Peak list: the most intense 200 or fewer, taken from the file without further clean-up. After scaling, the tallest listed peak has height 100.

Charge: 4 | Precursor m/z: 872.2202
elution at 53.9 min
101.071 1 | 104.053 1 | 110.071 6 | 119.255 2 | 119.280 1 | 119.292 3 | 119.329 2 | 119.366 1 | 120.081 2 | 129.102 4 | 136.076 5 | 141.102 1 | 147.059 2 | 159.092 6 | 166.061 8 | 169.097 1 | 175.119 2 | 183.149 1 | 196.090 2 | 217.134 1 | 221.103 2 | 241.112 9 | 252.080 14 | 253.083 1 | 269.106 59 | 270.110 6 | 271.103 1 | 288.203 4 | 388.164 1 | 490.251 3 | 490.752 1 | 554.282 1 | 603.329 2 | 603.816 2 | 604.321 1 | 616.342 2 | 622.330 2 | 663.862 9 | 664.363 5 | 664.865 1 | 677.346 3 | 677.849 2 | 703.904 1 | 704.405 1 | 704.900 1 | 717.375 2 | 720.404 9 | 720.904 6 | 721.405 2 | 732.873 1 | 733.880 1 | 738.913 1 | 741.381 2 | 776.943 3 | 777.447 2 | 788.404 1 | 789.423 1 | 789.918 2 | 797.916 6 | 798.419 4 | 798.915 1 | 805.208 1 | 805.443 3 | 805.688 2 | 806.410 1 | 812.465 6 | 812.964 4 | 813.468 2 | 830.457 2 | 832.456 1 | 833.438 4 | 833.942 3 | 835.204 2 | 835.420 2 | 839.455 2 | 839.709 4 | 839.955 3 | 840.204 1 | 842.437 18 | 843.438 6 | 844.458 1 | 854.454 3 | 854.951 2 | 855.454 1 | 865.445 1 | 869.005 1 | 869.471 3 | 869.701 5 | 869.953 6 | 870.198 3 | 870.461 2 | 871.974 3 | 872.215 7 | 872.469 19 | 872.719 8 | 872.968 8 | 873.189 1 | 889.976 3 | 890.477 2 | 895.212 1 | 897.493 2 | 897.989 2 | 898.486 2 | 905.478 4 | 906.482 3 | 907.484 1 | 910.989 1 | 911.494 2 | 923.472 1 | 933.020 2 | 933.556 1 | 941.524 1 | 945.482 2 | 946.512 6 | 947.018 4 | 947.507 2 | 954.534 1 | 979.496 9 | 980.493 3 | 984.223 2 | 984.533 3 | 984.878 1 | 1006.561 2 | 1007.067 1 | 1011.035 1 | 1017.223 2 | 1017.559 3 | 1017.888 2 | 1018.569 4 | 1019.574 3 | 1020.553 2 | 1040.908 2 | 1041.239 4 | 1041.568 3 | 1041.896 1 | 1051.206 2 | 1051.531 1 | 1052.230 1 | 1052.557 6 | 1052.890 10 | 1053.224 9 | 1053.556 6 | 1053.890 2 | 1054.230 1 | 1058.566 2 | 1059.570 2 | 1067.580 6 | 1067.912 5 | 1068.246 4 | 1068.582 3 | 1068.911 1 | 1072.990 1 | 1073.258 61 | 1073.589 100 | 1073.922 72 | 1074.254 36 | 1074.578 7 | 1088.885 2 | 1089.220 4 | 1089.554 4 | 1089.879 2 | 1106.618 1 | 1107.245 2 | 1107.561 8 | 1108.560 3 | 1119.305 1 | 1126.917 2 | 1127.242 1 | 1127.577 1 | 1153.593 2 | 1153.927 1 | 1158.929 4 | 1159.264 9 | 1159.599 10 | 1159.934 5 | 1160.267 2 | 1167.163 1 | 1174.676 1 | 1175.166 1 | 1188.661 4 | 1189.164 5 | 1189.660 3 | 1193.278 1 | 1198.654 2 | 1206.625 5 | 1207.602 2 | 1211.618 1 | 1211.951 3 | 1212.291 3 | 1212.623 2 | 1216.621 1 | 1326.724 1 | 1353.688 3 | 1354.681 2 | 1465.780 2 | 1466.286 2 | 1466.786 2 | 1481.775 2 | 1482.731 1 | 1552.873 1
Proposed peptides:
* MHPAVEQIRQYLQLIALQFVQHPEQAELR, probability 99%
Formula: C157H249N45O43S
Share of listed intensity explained: 60%
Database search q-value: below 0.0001
Observed mass: 3484.852 Da
Peak annotations: 175.119 = y1; 288.203 = y2; 616.342 = y5; 842.437 = y7; 979.496 = y8; 490.251 = y8^2; 1107.561 = y9; 554.282 = y9^2; 1206.625 = y10; 603.816 = y10^2; 741.381 = y12^2; 833.438 = y14^2; 889.976 = y15^2; 1017.223 = y25^3; 1040.908 = y26^3; 1073.258 = y27^3; 839.455 = y28^4; 269.106 = b2; 1353.688 = b11; 677.346 = b11^2; 797.916 = b13^2; 854.454 = b14^2; 910.989 = b15^2; 946.512 = b16^2; 732.873 = y12-17^2; 1058.566 = b18-17^2; 241.112 = a2; 872.215 = precursor^4; 141.102 = PA-28 internal; 169.097 = PA internal; 101.071 = imm(Q); 104.053 = imm(M); 110.071 = imm(H); 120.081 = imm(F); 136.076 = imm(Y); 270.110 = b2 iso1; 490.752 = y8^2 iso1; 604.321 = y10^2 iso1; 677.849 = b11^2 iso1; 798.419 = b13^2 iso1; 798.915 = b13^2 iso2; 833.942 = y14^2 iso1; 839.709 = y28^4 iso1; 839.955 = y28^4 iso2; 840.204 = y28^4 iso3; 843.438 = y7 iso1; 854.951 = b14^2 iso1; 855.454 = b14^2 iso2; 872.469 = precursor^4 iso1; 872.719 = precursor^4 iso2; 872.968 = precursor^4 iso3; 890.477 = y15^2 iso1; 911.494 = b15^2 iso1; 947.018 = b16^2 iso1; 980.493 = y8 iso1; 1017.559 = y25^3 iso1; 1017.888 = y25^3 iso2; 1041.239 = y26^3 iso1; 1041.568 = y26^3 iso2; 1041.896 = y26^3 iso3; 1073.589 = y27^3 iso1; 1073.922 = y27^3 iso2; 1074.254 = y27^3 iso3; 1108.560 = y9 iso1; 1354.681 = b11 iso1

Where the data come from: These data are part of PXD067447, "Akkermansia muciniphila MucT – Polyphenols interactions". Biological source: Akkermansia muciniphila ATCC BAA-835. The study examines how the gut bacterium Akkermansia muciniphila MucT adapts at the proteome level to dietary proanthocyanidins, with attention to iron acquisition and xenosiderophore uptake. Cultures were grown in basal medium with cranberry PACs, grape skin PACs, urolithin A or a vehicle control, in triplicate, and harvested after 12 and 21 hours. Sample conditions: strain: MucT (ATCC BAA-835); material: cells; medium: basal medium; treatment: vehicle control; time: 12 h. Peptides were produced with trypsin as the protease. Fragmentation by HCD; spectra measured on Orbitrap Exploris 480.